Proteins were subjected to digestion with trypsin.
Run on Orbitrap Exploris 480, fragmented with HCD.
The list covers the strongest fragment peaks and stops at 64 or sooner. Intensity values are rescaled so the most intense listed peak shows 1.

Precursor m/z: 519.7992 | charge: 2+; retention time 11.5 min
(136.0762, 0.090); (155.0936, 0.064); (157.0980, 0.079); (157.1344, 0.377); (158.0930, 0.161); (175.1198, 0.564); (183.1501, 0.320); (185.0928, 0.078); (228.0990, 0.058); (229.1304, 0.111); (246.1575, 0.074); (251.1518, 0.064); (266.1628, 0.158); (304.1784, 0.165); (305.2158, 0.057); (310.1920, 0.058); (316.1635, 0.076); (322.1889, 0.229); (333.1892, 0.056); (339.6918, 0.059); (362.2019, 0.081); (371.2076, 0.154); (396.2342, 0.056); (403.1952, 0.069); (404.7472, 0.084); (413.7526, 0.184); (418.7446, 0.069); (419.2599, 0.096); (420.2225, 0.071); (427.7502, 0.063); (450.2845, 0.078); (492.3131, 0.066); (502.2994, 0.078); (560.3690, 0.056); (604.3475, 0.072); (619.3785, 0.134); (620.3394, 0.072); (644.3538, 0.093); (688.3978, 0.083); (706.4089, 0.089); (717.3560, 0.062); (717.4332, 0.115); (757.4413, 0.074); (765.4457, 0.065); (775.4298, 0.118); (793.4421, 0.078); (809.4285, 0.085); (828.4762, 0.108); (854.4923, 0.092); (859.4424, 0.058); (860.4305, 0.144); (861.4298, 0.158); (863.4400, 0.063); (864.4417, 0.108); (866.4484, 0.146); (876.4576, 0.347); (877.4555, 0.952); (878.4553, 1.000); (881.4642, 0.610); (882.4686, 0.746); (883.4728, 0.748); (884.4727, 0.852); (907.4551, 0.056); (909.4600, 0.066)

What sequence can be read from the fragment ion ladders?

The precursor is at m/z 519.7992, its charge is 2+, and its neutral mass is 1037.584 Da.

Starting from water plus a proton (19.018), the y series reads from the C-terminus:
y1 175.1198: +156.1020 = R
y2 246.1575: +71.0377 = A
y3 333.1892: +87.0317 = S
y4 420.2225: +87.0333 = S
y6 620.3394: +200.1169 = a gap consistent with L/I + S, or T + V
Remainder from the last y ion to MH+: 418.25 = N with the terminal +304.21

b ladder from the N-terminus, baseline proton = 1.007:
b1 419.2599: +418.2526 = N with the terminal +304.21
b3 619.3785: +200.1186 = a gap consistent with L/I + S, or T + V
b4 706.4089: +87.0304 = S
b5 793.4421: +87.0332 = S
Last b -> MH+ - H2O (whole peptide): 227.14 = a gap consistent with A + R, or L/I + N, or Q + V

Putting the steps together: (tmtpro)-N[200.1186 Da]SSAR. This is not a full sequence.

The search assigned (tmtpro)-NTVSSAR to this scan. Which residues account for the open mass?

Gap 200.1186 -> TV (200.116)
Calculated mass 1037.579 Da; observed 1037.584 Da.

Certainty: almost certain
Peak annotations:
158.0930  y1-17
175.1198  y1
229.1304  y2-17
246.1575  y2
305.2158  tag ion
316.1635  y3-17
333.1892  y3
403.1952  y4-17
419.2599  b1
420.2225  y4
492.3131  a2
502.2994  b2-18
619.3785  b3
620.3394  y6
688.3978  b4-18
706.4089  b4
765.4457  a5
775.4298  b5-18
793.4421  b5